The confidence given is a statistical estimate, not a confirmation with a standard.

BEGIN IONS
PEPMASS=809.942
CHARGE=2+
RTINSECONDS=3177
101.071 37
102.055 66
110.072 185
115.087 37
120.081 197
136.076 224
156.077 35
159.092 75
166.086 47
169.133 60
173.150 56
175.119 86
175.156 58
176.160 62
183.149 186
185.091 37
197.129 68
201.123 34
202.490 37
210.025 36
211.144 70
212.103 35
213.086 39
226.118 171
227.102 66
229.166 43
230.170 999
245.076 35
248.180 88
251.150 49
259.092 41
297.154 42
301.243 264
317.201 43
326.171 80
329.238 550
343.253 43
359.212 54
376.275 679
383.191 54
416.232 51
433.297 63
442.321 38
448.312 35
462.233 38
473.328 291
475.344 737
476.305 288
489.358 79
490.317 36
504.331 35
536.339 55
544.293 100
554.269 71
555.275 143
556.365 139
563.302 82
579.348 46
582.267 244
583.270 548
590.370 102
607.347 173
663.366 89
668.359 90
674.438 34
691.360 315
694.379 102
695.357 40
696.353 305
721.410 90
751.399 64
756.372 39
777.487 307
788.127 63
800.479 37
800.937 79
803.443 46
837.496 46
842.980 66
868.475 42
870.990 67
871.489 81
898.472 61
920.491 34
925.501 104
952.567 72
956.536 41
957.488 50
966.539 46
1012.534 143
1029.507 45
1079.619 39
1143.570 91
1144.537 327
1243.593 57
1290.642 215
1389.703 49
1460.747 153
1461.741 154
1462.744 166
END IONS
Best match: [TMT6plex]-VFMSGFMDVK[TMT6plex], 0.99
Modifications: a TMT 6/10/11-plex tag on the N-terminus and a TMT 6/10/11-plex tag on K10
Monoisotopic mass: 1617.8665 Da
Matched intensity: 45%
Backbone bonds with an ion: 9 of 9
Marked peaks: 120.081 -> immonium F, 230.170 -> tag ion, 301.243 -> a1, 329.238 -> b1, 376.275 -> y1, 448.312 -> a2, 475.344 -> y2, 476.305 -> b2, 579.348 -> a3, 590.370 -> y3, 607.347 -> b3, 694.379 -> b4, 721.410 -> y4, 751.399 -> b5, 800.937 -> precursor-H2O²⁺, 868.475 -> y5, 898.472 -> b6, 925.501 -> y6, 1012.534 -> y7, 1029.507 -> b7, 1143.570 -> y8, 1144.537 -> b8, 1243.593 -> b9, 1290.642 -> y9

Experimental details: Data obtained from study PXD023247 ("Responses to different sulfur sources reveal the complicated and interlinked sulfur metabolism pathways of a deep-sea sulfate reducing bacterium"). This one is from Oceanidesulfovibrio marinus. Experimental condition: run type: fraction series; strain: CS1; material: cells. Cleavage enzyme: trypsin. The peptide ions were fragmented by HCD; the mass spectrometer was Q Exactive Plus.